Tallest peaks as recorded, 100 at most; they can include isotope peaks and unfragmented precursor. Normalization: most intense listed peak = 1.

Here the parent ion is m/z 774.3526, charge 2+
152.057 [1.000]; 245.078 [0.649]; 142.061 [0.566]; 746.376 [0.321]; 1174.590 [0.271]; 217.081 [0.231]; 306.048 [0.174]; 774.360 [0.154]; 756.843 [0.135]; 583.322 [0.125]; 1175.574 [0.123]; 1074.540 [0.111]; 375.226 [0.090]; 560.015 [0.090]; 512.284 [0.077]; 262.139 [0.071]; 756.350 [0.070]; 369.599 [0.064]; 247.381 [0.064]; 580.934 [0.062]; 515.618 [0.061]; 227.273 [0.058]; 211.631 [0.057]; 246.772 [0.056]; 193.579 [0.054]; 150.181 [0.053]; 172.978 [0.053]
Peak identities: 217.081 = a2; 245.078 = b2; 262.139 = y2; 375.226 = y3; 512.284 = y4; 583.322 = y5; 774.360 = parent^2; 1174.590 = y11
Putative peptide: DEETGGNVYAHLDK - 99%
PTMs: none
Calculated monoisotopic mass: 1546.6900 Da
Precursor error: +0.4 ppm
Matched intensity: 34%
Bond coverage: 6 of 13
Organism: Caenorhabditis elegans
Observed mass: 1546.691 Da

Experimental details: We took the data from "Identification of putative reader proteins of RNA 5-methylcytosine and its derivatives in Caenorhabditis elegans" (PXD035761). Source species: Caenorhabditis elegans. Conditions of this sample: material: whole worm lysate, RNA bait pulldown; time: gravid adult; medium: NGM plates with E. coli HB101. Proteins were cut into peptides with trypsin. MS instrument: Q Exactive. Where isotope peaks gave a fragment's charge, it was converted to its singly charged m/z.